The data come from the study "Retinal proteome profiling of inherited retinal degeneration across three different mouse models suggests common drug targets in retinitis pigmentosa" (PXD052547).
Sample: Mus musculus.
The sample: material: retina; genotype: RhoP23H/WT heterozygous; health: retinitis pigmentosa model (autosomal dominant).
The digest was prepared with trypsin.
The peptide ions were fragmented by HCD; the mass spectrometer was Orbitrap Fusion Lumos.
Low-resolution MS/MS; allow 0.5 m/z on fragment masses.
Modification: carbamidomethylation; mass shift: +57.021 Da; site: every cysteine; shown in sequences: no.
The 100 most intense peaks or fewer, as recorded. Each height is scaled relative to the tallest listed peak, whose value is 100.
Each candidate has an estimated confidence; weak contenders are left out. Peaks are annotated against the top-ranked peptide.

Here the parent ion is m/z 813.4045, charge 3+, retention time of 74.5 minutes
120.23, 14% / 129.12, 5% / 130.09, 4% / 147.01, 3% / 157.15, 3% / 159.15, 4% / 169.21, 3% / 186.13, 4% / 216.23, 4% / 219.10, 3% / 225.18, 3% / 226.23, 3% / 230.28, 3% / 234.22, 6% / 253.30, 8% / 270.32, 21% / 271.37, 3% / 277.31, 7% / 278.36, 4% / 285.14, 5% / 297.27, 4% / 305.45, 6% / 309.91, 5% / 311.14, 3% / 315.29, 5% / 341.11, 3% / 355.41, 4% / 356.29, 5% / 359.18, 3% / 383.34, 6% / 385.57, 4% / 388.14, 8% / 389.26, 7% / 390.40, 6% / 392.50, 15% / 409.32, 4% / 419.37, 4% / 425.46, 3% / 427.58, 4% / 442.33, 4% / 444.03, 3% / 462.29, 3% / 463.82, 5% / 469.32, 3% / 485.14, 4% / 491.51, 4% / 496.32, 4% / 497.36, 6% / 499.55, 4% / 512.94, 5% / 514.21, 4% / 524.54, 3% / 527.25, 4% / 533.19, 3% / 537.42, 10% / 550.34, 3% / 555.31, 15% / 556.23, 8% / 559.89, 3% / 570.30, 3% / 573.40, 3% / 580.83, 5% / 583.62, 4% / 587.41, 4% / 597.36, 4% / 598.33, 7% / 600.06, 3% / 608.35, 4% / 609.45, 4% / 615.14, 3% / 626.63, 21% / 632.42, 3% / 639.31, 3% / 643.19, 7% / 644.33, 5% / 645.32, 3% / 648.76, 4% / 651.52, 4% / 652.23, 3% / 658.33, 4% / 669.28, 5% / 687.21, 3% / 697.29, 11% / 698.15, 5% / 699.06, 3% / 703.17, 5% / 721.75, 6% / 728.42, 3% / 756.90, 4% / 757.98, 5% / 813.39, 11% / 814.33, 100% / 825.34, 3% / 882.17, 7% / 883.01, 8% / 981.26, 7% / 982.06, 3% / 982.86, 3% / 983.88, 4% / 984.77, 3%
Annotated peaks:
147.01  y1
721.75  y13²⁺
756.90  y14²⁺
825.34  y15²⁺
442.33  b5
555.31  b6
463.82  b9²⁺
129.12  y1-H2O
608.35  b7-H2O
159.15  a2
Best match: EGLAALAYHAGLSDSARDEVQHK, 40%
Neutral mass: 2437.192 Da